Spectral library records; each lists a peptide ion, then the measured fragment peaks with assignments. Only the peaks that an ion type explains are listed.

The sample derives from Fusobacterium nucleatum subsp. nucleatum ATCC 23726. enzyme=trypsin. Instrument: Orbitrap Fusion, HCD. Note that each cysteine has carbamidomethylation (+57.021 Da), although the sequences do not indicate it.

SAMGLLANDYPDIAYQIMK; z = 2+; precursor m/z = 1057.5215
(278.15 23) <y2>
(300.16 35) <internal DIA>
(301.11 19) <internal AND>
(302.15 31) <internal MGL>
(326.17 35) <internal PDI>
(329.13 65) <b4-H2O>
(347.14 57) <b4>
(363.17 27) <internal AYQ>
(391.24 32) <y3>
(397.21 39) <internal PDIA>
(432.23 39) <a5>
(442.21 35) <b5-H2O>
(460.22 34) <b5>
(502.27 21) <y4-NH3>
(519.29 29) <y4>
(560.27 25) <internal PDIAY>
(682.36 49) <y5>
(688.33 40) <internal PDIAYQ>
(753.40 54) <y6>
(866.48 24) <y7>
(1078.56 100) <y9>
(1241.62 24) <y10>
(1242.63 25) <y10 M+1>
(1541.74 21) <y13>
Assignment confidence: confident, 99%

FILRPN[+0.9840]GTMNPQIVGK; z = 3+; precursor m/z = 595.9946
(147.11 42) <y1>
(204.13 48) <y2>
(233.17 100) <a2>
(261.16 20) <b2>
(303.20 38) <y3>
(321.20 18) <y6 2+>
(339.20 40) <internal PQI>
(340.16 12) <internal NPQ>
(416.29 26) <y4>
(438.27 14) <internal PQIV>
(482.27 44) <internal LRPN[+0.9840]>
(530.35 18) <b4>
(544.35 11) <y5>
(641.40 60) <y6>
(742.43 38) <b6>
(755.44 14) <y7>
(763.41 21) <y14 2+>
(799.45 13) <b7>
(872.50 26) <a8>
(882.49 19) <b8-H2O>
(900.50 36) <b8>
(1003.54 23) <a9>
(1031.53 18) <b9>
(1145.58 16) <b10>
Assignment confidence: confident, 98%

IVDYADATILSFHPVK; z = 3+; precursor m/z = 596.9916
(147.11 30) <y1>
(185.16 100) <a2>
(213.16 30) <b2>
(246.18 8) <y2>
(328.19 17) <b3>
(343.23 57) <y3>
(350.14 32) <internal DYA>
(354.16 8) <internal SFH-H2O>
(372.17 23) <internal SFH>
(378.17 8) <internal VDY>
(462.28 18) <y4-H2O>
(465.16 13) <internal DYAD>
(480.29 22) <y4>
(485.25 20) <internal LSFH>
(627.36 11) <y5>
(714.39 46) <y6>
(827.48 55) <y7>
(831.39 7) <b8-H2O>
(940.56 26) <y8>
(1041.61 25) <y9>
(1112.64 12) <y10>
(1227.67 22) <y11>
(1298.71 11) <y12>
Assignment confidence: confident, 99%